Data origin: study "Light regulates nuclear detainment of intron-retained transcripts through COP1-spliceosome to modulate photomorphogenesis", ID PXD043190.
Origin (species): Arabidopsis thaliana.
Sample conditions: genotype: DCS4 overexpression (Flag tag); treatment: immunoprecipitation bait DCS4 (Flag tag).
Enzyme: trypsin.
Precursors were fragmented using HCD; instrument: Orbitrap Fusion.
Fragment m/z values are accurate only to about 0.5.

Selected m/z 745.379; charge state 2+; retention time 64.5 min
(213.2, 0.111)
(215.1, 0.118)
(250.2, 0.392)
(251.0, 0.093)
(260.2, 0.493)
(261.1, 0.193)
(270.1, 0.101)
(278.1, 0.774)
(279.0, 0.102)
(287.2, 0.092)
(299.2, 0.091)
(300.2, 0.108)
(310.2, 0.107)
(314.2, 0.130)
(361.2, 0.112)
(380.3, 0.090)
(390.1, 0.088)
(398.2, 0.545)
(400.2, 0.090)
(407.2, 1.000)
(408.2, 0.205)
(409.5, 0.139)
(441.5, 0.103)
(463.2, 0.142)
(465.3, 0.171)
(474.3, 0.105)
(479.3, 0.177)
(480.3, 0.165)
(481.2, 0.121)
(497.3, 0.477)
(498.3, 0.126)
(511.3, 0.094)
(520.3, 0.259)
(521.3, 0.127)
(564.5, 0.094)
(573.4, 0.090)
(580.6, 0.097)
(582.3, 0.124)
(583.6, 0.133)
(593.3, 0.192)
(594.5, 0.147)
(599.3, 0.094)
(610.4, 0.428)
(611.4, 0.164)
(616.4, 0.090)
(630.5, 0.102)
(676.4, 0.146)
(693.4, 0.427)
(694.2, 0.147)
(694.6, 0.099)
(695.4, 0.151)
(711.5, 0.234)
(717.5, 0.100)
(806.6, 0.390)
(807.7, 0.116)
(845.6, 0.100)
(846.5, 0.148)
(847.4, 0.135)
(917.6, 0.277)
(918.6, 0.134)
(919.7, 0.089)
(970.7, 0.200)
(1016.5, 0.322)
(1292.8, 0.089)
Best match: NYELPDGQVITIGA (0.95)
Chemical formula: C66H104N16O23
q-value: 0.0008
Neutral mass: 1488.743 Da
Order not fixed by the main ion series: N1-Y2, P5-Q8, I12-A14
Fragment annotation: [(250.2, "a2"), (260.2, "y3"), (278.1, "b2"), (361.2, "y4"), (390.1, "b3-NH3"), (407.2, "b3"), (408.2, "b3 13C"), (474.3, "y5"), (520.3, "b4"), (573.4, "y6"), (599.3, "b5-H2O"), (917.6, "b8"), (918.6, "b8 13C"), (970.7, "y10"), (1016.5, "b9")]